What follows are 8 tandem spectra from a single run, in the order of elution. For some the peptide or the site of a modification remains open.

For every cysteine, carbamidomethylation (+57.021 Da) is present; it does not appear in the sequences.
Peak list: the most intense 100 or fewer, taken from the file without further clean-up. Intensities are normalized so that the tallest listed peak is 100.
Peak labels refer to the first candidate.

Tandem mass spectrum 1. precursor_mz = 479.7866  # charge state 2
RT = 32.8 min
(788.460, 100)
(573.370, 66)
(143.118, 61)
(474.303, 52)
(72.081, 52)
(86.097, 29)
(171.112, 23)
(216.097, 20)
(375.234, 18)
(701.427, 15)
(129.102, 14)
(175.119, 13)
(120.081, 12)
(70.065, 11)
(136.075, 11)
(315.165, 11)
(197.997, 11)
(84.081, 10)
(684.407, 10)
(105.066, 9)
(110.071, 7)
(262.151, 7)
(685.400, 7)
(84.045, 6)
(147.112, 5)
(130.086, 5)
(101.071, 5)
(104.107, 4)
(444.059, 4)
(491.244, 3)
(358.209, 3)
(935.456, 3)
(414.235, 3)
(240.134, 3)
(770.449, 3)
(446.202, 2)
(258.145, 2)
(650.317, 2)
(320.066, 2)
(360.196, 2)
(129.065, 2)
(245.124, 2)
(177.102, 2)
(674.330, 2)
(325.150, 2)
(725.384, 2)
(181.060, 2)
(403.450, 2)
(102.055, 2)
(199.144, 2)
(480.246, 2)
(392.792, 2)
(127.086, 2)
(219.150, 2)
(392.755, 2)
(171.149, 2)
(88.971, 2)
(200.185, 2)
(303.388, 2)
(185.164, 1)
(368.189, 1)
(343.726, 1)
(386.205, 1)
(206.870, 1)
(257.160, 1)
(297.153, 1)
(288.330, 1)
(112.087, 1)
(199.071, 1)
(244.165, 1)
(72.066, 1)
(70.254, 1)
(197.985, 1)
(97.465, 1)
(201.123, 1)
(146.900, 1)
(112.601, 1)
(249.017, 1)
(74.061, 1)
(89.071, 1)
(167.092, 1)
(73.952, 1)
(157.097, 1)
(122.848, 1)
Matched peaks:
y7	788.460
y5	573.370
a2	143.118
y4	474.303
imm(V)	72.081
imm(L/I)	86.097
b2	171.112
int(SQ)	216.097
y3	375.234
y6	701.427
y1	175.119
int(VSQ)	315.165
y6-NH3	684.407
y2	262.151
imm(Q-NH3)	84.045
imm(Q)	101.071
y3-NH3	358.209
int(VSQV)	414.235
b3-H2O	240.134
y7-H2O	770.449
b3	258.145
y2-NH3	245.124
int(VV)	199.144
int(VV-CO)	171.149
b4-H2O	368.189
b4	386.205
int(VSQ-H2O)	297.153
imm(R-NH3)	112.087
int(LS)	201.123
Likeliest peptide: AVSQVVLSR (confidence 99%)
Elemental formula: C41H75N13O13 | Bonds covered: 7 of 8 | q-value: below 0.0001

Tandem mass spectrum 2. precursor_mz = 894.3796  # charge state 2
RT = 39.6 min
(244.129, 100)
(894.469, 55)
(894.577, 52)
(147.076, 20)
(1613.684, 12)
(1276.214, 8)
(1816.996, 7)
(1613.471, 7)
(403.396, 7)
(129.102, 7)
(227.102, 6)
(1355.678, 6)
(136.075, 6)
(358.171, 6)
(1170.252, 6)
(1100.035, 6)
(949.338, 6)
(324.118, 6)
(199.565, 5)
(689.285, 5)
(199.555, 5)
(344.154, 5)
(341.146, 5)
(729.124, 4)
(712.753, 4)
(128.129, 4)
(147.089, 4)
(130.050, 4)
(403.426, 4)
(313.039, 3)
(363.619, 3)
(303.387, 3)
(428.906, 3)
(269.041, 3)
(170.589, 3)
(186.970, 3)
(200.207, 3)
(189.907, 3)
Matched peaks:
y2	244.129
y1	147.076
y2-NH3	227.102
imm(Y)	136.075
y3	358.171
b6	689.285
b3	344.154
y3-NH3	341.146
y1-NH3	130.050
Likeliest peptide: TNQM[+15.9949]PTYENTAYNPQ (confidence 90%)
Elemental formula: C75H110N20O29S | Bonds covered: 5 of 14 | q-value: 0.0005 | Taxon: Schistosoma mansoni

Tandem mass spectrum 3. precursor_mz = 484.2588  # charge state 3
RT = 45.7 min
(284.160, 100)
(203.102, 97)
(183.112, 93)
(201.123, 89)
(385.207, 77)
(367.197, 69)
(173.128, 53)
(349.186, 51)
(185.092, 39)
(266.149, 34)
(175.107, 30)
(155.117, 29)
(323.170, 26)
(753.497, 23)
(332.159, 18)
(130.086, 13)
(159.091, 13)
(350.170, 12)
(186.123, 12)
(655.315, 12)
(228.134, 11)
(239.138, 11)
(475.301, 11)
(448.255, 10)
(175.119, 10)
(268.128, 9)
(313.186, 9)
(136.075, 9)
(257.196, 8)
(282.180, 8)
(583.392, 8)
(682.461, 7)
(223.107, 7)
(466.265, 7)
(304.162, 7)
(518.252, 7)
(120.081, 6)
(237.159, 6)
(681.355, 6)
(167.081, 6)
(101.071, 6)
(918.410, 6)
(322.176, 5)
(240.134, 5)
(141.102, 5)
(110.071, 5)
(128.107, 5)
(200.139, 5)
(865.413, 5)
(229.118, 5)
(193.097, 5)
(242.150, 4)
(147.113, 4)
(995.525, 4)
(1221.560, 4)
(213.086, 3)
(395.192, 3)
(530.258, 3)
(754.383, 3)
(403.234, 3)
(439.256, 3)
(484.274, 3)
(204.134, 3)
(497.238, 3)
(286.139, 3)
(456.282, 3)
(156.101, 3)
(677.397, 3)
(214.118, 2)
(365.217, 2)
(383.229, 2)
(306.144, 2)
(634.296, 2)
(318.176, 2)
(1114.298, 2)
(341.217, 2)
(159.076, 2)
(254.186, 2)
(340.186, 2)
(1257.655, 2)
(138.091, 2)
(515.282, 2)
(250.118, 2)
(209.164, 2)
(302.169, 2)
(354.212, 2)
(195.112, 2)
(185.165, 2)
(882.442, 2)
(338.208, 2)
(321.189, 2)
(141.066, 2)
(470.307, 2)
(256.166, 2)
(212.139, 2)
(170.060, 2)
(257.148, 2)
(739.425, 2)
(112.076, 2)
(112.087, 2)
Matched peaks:
a2	201.123
y1-NH3	130.086
y2-H2O	186.123
y6	655.315
b3-H2O	268.128
y5	518.252
imm(Q)	101.071
imm(H)	110.071
y8-NH3	865.413
b2	229.118
y1	147.113
y9	995.525
y7	754.383
y2	204.134
b3	286.139
y3	318.176
y8	882.442
Likeliest peptide: DLGAVLQVHAENGK (confidence 90%)
Elemental formula: C62H103N19O21 | Bonds covered: 10 of 13 | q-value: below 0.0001 | Taxon: Schistosoma mansoni

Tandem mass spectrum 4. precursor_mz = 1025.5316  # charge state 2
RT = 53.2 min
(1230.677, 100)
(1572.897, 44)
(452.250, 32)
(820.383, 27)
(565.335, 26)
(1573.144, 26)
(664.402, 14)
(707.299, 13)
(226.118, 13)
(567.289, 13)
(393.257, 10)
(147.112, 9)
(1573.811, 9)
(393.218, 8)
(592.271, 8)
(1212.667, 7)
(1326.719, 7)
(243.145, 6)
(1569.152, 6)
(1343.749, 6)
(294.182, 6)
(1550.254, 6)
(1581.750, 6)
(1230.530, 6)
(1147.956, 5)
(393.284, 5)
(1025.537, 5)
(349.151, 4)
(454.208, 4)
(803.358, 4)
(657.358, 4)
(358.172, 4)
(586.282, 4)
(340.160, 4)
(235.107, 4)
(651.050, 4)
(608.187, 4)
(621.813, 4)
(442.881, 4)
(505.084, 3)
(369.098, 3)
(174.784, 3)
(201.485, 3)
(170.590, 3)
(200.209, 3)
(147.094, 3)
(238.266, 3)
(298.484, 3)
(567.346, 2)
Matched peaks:
y11	1230.677
y4	452.250
b7	820.383
y5	565.335
y6	664.402
b6	707.299
int(PNQNI)	567.289
y1	147.112
y14	1573.811
b5	592.271
y11-H2O	1212.667
int(NK)	243.145
y2	294.182
precursor(2+)	1025.537
b3	349.151
b7-NH3	803.358
int(NKD)	358.172
int(PNQ)	340.160
b2	235.107
Likeliest peptide: YANKDDLPNQNIVIGTFK (confidence 99%)
Elemental formula: C92H144N24O29 | Bonds covered: 11 of 17 | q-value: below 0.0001

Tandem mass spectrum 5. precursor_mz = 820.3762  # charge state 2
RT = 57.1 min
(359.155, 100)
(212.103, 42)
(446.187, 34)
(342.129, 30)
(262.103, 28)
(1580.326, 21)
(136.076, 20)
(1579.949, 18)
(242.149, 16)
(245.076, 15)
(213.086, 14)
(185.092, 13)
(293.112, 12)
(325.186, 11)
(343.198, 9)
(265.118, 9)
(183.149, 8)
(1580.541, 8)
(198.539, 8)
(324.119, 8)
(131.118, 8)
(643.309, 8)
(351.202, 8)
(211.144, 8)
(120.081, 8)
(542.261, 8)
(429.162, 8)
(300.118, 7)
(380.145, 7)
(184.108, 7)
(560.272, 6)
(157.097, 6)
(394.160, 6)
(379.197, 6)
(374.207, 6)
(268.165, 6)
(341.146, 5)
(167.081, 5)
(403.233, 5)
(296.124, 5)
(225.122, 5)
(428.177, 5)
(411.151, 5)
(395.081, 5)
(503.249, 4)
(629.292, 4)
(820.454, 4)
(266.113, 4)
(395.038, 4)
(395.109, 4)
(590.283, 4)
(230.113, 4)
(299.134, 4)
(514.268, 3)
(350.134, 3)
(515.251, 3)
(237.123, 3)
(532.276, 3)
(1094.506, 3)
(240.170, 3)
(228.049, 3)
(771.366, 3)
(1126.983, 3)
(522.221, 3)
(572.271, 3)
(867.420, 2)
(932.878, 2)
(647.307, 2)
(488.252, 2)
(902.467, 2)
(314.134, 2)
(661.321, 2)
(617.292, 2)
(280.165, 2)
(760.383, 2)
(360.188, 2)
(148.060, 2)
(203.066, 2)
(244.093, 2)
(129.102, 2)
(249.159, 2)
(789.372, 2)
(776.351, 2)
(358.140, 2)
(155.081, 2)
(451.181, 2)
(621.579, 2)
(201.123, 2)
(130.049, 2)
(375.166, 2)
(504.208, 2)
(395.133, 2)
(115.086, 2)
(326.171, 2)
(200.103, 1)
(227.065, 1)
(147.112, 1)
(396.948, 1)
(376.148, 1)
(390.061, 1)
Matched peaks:
y3	359.155
int(PN)	212.103
y4	446.187
y3-NH3	342.129
y2	262.103
imm(Y)	136.076
b2	242.149
y2-NH3	245.076
int(SP)	185.092
int(YE)	293.112
b3-H2O	325.186
b3	343.198
int(TY)	265.118
int(PL-CO)	183.149
int(PL)	211.144
y4-NH3	429.162
int(YES)	380.145
int(PN-CO)	184.108
int(SP-CO)	157.097
int(TYE)	394.160
int(PLY)	374.207
int(GPL)	268.165
y3-H2O	341.146
int(SP-H2O)	167.081
int(ESP-H2O)	296.124
b2-NH3	225.122
y4-H2O	428.177
int(PLYE)	503.249
int(PLYES)	590.283
int(QT)	230.113
int(SPN)	299.134
int(YEG)	350.134
int(TY-CO)	237.123
b7-H2O	771.366
int(QTYE)	522.221
b4-H2O	488.252
b8	902.467
int(ESP)	314.134
b5-H2O	617.292
y1	148.060
y2-H2O	244.093
b7	789.372
int(GP)	155.081
int(TYEG)	451.181
y1-H2O	130.049
b3-NH3	326.171
int(TYE-H2O)	376.148
Likeliest peptide: LQTYEGPLYESPNE (confidence 99%)
Elemental formula: C73H106N16O27 | Bonds covered: 8 of 13 | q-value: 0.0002 | Taxon: Schistosoma mansoni

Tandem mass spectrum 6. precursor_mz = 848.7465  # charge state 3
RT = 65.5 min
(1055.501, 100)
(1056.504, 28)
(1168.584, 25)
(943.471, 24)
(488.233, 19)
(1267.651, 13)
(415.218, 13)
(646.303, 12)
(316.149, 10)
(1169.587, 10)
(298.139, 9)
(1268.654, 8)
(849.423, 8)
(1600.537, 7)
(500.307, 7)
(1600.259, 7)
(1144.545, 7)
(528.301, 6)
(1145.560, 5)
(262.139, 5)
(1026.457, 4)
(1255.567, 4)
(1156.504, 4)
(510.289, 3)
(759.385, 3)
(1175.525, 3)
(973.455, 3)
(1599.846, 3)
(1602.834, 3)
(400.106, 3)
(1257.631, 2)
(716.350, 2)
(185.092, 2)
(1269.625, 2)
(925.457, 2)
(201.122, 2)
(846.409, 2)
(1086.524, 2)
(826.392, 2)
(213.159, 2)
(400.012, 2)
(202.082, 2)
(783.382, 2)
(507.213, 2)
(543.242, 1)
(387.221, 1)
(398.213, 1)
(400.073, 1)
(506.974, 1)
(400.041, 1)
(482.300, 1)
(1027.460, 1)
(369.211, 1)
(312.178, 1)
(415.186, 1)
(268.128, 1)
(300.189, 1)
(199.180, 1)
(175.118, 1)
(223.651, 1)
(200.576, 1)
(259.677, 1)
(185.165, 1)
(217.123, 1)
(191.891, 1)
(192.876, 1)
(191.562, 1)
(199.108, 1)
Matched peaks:
y9	943.471
y4	488.233
y6	646.303
y11	1144.545
y2	262.139
b11-H2O	1156.504
y7	759.385
y12	1257.631
y9-H2O	925.457
b2	202.082
int(PSTEQ)	543.242
int(IGTP)	369.211
Likeliest peptide: NSPSTEQSLTELISNPSIGTPEDK (confidence 90%)
Elemental formula: C106H174N28O44 | Bonds covered: 8 of 23 | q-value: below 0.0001 | Taxon: Schistosoma mansoni

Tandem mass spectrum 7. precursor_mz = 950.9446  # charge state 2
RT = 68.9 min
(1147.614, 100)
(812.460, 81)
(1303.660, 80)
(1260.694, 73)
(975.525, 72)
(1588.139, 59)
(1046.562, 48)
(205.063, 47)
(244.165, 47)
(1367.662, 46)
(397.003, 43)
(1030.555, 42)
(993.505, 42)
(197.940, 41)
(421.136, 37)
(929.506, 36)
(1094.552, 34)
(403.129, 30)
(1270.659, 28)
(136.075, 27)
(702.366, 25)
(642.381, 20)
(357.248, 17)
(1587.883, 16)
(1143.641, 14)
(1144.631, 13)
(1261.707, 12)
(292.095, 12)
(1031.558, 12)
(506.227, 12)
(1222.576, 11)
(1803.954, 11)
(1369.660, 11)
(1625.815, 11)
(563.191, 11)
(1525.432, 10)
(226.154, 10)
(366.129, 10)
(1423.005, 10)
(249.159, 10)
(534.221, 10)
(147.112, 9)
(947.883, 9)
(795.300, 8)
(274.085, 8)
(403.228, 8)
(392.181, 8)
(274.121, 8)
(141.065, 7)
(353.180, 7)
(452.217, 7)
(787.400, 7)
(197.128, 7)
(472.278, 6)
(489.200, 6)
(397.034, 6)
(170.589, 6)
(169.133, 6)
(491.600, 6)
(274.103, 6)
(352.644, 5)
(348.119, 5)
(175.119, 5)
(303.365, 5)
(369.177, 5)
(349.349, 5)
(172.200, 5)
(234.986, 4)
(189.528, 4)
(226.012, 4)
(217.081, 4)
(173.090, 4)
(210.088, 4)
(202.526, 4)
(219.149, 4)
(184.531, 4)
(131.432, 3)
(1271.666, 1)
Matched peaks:
y12-CH4SO	1303.660
b2	205.063
y2	244.165
y12	1367.662
y10-CH4SO	1030.555
y9	993.505
b4	421.136
y9-CH4SO	929.506
y10	1094.552
b4-H2O	403.129
y6	642.381
y3	357.248
y11-CH4SO	1143.641
b3	292.095
y10-CH4SO 13C	1031.558
a5	506.227
y2-H2O	226.154
b5	534.221
y1	147.112
b3-H2O	274.085
b2-CH4SO	141.065
y4	472.278
int(GSE)	274.103
Likeliest peptide: M[+15.9949]GSEICLTGFM[+15.9949]GLDLPK (confidence 99%)
Elemental formula: C81H133N19O27S3 | Bonds covered: 11 of 16 | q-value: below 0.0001
Further peaks fit a co-eluting peptide: LYDSYLTAYPANELIR/2 at m/z 951.48, with y1 175.119, b3 392.181, y7 812.460, y8 975.525, y9 1046.562, y10 1147.614, y11 1260.694, y14 1625.815

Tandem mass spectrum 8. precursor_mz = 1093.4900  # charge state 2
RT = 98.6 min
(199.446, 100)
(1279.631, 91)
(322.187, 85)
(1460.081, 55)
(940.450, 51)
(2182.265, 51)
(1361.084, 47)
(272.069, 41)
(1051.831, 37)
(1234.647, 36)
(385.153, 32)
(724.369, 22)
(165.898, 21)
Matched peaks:
y10	1279.631
y2	322.187
y7	940.450
b2-NH3	272.069
b3-NH3	385.153
Likeliest peptide: QCLFENDPEINELFDFR (confidence 60%)

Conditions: The sample was taken from Schistosoma mansoni. Recorded for this sample: material: esophageal fragment of adult worm; time: adult, 45 days after mouse infection. Protein digestion was performed with trypsin. MS used: Q Exactive HF.